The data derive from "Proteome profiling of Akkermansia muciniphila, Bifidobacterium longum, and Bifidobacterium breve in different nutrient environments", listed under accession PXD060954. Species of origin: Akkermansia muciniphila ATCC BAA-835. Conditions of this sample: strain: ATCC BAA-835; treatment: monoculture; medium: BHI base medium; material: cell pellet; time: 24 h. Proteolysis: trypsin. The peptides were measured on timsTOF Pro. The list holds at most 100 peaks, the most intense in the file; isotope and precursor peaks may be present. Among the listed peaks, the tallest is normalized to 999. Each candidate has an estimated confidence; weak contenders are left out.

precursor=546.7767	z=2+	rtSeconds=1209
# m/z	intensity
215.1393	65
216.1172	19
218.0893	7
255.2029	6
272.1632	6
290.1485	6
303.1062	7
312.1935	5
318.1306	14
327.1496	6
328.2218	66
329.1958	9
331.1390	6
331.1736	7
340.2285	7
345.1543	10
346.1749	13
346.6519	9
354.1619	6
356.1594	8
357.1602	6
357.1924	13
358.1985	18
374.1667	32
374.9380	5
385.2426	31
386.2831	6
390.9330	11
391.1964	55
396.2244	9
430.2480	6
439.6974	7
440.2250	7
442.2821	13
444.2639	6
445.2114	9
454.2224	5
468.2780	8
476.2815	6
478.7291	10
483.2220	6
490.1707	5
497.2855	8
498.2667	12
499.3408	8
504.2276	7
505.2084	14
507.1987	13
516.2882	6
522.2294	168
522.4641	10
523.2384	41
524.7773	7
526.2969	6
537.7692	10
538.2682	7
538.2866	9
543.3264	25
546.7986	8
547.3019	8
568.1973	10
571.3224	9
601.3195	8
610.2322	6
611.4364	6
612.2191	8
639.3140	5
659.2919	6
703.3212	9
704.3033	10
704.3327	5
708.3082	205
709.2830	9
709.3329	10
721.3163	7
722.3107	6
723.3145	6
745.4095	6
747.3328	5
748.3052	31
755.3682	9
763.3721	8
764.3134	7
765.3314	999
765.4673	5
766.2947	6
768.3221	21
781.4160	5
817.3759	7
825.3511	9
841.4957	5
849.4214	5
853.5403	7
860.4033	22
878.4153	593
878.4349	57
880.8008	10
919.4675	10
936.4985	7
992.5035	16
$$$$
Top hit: TLIGWMTDR 99%
Mods: none; Formula: C48H77N13O14S; Precursor error: -4.1 ppm; Explained intensity: 76%; Bond coverage: 6 of 8; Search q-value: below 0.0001; Precursor neutral mass: 1091.539 Da
Peak assignments: y2 = 290.1485, y3 = 391.1964, y4 = 522.2294, y5 = 708.3082, y6 = 765.3314, y7 = 878.4153, b2 = 215.1393, b3 = 328.2218, b4 = 385.2426, b5 = 571.3224, y3-NH3 = 374.1667, y4-H2O = 504.2276, y4-NH3 = 505.2084, y6-NH3 = 748.3052, y7-H2O = 860.4033, a5 = 543.3264, parent-H2O^2 = 537.7692, int. IGW = 357.1924, parent-H2O^2 iso1 = 538.2682